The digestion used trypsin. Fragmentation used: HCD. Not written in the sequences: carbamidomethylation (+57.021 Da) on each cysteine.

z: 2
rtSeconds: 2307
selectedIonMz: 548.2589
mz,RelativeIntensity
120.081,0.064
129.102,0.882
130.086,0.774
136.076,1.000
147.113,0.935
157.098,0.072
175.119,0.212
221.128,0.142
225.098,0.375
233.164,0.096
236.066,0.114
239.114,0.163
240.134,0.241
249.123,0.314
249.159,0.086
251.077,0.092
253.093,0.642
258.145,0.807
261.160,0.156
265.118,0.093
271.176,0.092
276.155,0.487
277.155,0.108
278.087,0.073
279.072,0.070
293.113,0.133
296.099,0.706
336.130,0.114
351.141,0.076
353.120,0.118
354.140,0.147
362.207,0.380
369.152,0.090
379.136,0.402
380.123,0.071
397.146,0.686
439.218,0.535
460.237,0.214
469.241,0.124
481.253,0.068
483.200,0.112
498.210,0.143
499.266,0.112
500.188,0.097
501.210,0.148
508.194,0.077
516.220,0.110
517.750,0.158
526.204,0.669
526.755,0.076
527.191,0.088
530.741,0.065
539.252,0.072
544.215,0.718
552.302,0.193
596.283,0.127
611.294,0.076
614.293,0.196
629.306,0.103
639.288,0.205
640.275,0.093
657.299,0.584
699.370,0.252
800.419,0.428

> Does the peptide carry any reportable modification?
Yes. To report: carbamylation on the N-terminus.

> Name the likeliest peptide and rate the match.
[Carbamyl]-DHTFLYEK - 0.99

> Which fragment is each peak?
imm. F at 120.081, y1-H2O at 129.102, y1-NH3 at 130.086, imm. Y at 136.076, y1 at 147.113, int. TF-CO at 221.128, int. FL-CO at 233.164, int. HT at 239.114, int. TF at 249.123, int. LY-CO at 249.159, y2-H2O at 258.145, int. FL at 261.160, int. YE-CO at 265.118, y2 at 276.155, int. LY at 277.155, b2-H2O at 278.087, int. YE at 293.113, b2 at 296.099, int. TFL at 362.207, a3 at 369.152, b3-H2O at 379.136, b3 at 397.146, y3 at 439.218, y7-H2O^2+ at 460.237, y7^2+ at 469.241, int. HTFL at 499.266, a4 at 516.220, b4-H2O at 526.204, parent-H2O^2+ at 539.252, b4 at 544.215, y4 at 552.302, a5 at 629.306, b5-H2O at 639.288, b5 at 657.299, y5 at 699.370, y6 at 800.419